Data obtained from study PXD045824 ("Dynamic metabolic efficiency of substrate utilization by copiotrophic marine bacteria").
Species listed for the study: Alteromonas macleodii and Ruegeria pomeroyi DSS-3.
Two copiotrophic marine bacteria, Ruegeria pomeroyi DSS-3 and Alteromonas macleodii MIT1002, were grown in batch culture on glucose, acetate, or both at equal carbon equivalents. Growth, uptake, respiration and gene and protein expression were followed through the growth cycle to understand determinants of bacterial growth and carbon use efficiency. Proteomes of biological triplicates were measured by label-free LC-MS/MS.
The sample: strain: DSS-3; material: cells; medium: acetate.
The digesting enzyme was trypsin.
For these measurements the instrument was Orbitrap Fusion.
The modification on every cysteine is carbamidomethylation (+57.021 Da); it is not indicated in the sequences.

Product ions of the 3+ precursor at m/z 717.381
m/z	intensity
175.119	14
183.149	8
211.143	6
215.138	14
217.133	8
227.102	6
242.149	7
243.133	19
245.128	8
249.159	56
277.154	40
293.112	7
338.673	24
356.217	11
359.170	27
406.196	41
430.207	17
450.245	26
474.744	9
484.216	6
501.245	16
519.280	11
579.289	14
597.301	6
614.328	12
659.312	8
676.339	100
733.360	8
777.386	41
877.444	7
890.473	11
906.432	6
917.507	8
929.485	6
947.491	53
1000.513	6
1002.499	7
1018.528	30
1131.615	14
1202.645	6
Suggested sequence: LYELPFNAALAGLTPEGFAR 0.99
Modified residues: none
Chemical formula: C101H152N24O28
Share of listed intensity explained: 93%
Bond coverage: 14 of 19
Source protein: Riboflavin biosynthesis protein (ribF, Q5LNP9)
Position in protein: 87-106
Organism: Ruegeria pomeroyi
Order not fixed by the main ion series: L1-Y2, P5-N7, G17-A19
Assignments: 676.339 = y6 | 249.159 = a2 | 947.491 = y9 | 777.386 = y7 | 406.196 = b3 | 277.154 = b2 | 1018.528 = y10 | 359.170 = internal-PFN | 450.245 = y4 | 338.673 = y6(2+) | 243.133 = internal-EL | 430.207 = internal-PFNA | 501.245 = internal-PFNAA | 175.119 = y1 | 579.289 = y5 | 1131.615 = y11 | 215.138 = internal-LT | 614.328 = internal-PFNAAL | 890.473 = y8 | 519.280 = b4 | 245.128 = internal-PF | 217.133 = internal-PF-CO | 183.149 = internal-LP-CO | 659.312 = y6-NH3 | 293.112 = internal-YE | 1002.499 = b9-NH3 | 877.444 = b7 | 242.149 = internal-LAG | 227.102 = internal-PE | 929.485 = y9-H2O | 211.143 = internal-LP | 1202.645 = y12 | 1000.513 = y10-H2O